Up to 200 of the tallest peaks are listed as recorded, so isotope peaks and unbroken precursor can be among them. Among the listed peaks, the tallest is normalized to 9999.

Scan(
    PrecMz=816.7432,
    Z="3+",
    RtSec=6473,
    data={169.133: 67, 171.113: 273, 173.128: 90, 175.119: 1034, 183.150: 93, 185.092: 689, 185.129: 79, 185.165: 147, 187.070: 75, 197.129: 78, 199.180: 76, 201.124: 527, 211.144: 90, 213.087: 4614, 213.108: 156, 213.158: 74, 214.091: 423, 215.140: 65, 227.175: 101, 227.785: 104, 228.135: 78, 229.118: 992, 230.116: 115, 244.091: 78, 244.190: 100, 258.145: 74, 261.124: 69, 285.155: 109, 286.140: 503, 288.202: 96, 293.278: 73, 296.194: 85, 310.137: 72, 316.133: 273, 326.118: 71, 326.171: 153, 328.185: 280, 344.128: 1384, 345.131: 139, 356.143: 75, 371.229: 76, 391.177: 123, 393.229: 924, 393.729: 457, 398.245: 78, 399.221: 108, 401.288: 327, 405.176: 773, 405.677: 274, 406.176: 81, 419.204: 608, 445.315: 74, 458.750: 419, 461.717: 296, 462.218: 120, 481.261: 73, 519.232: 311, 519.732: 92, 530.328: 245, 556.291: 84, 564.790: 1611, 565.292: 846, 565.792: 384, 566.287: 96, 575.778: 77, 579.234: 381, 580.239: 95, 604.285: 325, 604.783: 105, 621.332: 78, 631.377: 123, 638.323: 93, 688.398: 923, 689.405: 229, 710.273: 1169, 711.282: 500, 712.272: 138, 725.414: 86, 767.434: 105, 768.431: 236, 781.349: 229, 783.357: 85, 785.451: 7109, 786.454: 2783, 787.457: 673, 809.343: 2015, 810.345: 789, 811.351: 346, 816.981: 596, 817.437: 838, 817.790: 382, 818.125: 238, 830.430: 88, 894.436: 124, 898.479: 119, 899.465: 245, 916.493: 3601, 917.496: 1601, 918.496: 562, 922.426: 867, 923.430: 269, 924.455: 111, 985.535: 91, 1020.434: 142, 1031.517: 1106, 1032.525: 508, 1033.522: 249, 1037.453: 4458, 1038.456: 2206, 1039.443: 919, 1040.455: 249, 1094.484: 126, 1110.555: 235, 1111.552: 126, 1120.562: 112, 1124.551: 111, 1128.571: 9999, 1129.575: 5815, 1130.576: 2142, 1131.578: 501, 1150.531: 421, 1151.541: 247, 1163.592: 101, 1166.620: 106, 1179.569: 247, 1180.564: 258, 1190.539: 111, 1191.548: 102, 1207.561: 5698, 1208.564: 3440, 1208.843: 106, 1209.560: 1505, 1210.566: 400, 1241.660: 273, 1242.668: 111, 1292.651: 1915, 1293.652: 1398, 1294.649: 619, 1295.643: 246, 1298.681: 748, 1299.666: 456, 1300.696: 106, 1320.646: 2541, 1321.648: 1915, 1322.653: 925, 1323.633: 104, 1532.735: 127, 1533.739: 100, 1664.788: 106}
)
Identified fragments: 175.119 is y(1) +R; 288.202 is y(2) +I; 401.288 is y(3) +L; 530.328 is y(4) +E; 631.377 is y(5) +T; 688.398 is y(6) +G; 785.451 is y(7) +P; 393.229 is y(7)++; 916.493 is y(8) +M; 458.750 is y(8)++; 1031.517 is y(9) +D; 1128.571 is y(10) +P; 564.790 is y(10)++; 1241.660 is y(11) +L; 621.332 is y(11)++; 1298.681 is y(12) +G; 419.204 is b(3) +RFD; 579.234 is b(4) +C(cam); 710.273 is b(5) +M; 809.343 is b(6) +V; 405.176 is b(6)++; 922.426 is b(7) +L; 461.717 is b(7)++; 1037.453 is b(8) +D; 519.232 is b(8)++; 1150.531 is b(9) +L; 575.778 is b(9)++; 1207.561 is b(10) +G; 604.285 is b(10)++; 1320.646 is b(11) +L; 1532.735 is b(13) +PD; 767.434 is y(7)-H2O; 768.431 is y(7)-NH3; 898.479 is y(8)-H2O; 899.465 is y(8)-NH3; 1110.555 is y(10)-H2O; 1020.434 is b(8)-NH3; 1190.539 is b(10)-NH3; 781.349 is a(6); 894.436 is a(7); 1179.569 is a(10); 1292.651 is a(11); 171.113 is int LG; 183.150 is int LP-CO; 185.092 is int PD-CO; 185.165 is int VL-CO; 199.180 is int LI-CO; 201.124 is int LD-CO; 211.144 is int LP; 213.087 is int PD; 213.158 is int VL; 227.175 is int LI; 229.118 is int LD; 286.140 is int DLG; 326.171 is int LPD; 328.185 is int VLD; 344.128 is int PDM; 399.221 is int LDLG; 214.091 is int PD isotope; 345.131 is int PDM isotope; 393.729 is y(7)++ isotope; 405.677 is b(6)++ isotope; 406.176 is b(6)++ 2nd isotope; 462.218 is b(7)++ isotope; 519.732 is b(8)++ isotope; 565.292 is y(10)++ isotope; 565.792 is y(10)++ 2nd isotope; 580.239 is b(4) isotope; 604.783 is b(10)++ isotope; 689.405 is y(6) isotope; 711.282 is b(5) isotope; 786.454 is y(7) isotope; 787.457 is y(7) 2nd isotope; 810.345 is b(6) isotope; 811.351 is b(6) 2nd isotope; 917.496 is y(8) isotope; 918.496 is y(8) 2nd isotope; 923.430 is b(7) isotope; 1032.525 is y(9) isotope; 1033.522 is y(9) 2nd isotope; 1038.456 is b(8) isotope; 1111.552 is y(10)-H2O isotope; 1129.575 is y(10) isotope; 1130.576 is y(10) 2nd isotope; 1131.578 is y(10) 3rd isotope; 1151.541 is b(9) isotope; 1180.564 is a(10) isotope; 1191.548 is b(10)-NH3 isotope; 1208.564 is b(10) isotope; 1209.560 is b(10) 2nd isotope; 1210.566 is b(10) 3rd isotope; 1242.668 is y(11) isotope; 1293.652 is a(11) isotope; 1294.649 is a(11) 2nd isotope; 1295.643 is a(11) 3rd isotope; 1321.648 is b(11) isotope; 1322.653 is b(11) 2nd isotope; 1533.739 is b(13) isotope
Peptide call: RFDC(cam)MVLDLGLPDMPGTELIR, almost certain, 99%
Molecular formula: C106H174N28O32S3; Error: +2.7 ppm; Matched intensity: 92%; Bonds covered: 18 of 20; Protein: histidine kinase (MXAN_0712, Q1DEE3); Location: 1729-1749; Species: Myxococcus xanthus; Measured neutral mass: 2447.208 Da

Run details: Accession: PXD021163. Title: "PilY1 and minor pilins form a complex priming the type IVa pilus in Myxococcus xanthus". The sample was prepared from Myxococcus xanthus DK 1622. Sample conditions: strain: DK1622 derivative. Enzyme used for proteolysis: trypsin. Instrument | Q Exactive.